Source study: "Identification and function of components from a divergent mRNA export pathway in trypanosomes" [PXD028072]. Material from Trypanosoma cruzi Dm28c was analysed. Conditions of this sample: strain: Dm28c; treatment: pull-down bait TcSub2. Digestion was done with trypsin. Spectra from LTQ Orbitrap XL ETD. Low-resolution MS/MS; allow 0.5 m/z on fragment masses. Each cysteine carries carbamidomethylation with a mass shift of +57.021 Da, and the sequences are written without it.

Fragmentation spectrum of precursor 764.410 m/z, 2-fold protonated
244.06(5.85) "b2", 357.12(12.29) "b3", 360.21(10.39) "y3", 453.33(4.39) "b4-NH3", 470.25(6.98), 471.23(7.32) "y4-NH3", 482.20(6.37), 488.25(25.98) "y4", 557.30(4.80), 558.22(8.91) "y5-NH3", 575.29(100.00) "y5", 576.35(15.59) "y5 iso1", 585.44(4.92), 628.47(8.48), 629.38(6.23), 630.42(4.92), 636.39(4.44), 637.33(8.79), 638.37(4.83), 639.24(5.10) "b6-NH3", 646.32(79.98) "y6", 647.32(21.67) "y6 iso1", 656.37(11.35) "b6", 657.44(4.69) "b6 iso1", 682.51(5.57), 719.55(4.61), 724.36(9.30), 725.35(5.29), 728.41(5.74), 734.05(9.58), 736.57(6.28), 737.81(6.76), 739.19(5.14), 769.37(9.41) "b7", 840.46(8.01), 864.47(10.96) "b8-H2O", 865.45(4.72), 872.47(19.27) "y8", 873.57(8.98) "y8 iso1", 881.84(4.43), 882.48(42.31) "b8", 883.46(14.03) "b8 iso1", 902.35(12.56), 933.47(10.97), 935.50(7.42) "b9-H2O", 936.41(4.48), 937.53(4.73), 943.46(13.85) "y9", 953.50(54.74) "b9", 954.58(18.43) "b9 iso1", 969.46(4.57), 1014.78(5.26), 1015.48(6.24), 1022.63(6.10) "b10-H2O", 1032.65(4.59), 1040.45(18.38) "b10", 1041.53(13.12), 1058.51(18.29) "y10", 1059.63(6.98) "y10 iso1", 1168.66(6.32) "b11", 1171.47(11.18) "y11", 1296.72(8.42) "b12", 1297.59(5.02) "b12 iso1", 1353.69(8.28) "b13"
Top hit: DQLLDALLASQQGR [0.99]
Mods: none
Molecular formula: C64H110N20O23
Source protein: Putative dynein heavy chain (TCDM_03950, V5BRY4)
Neutral mass: 1526.805 Da
Order not shown by the fragments: D1-Q2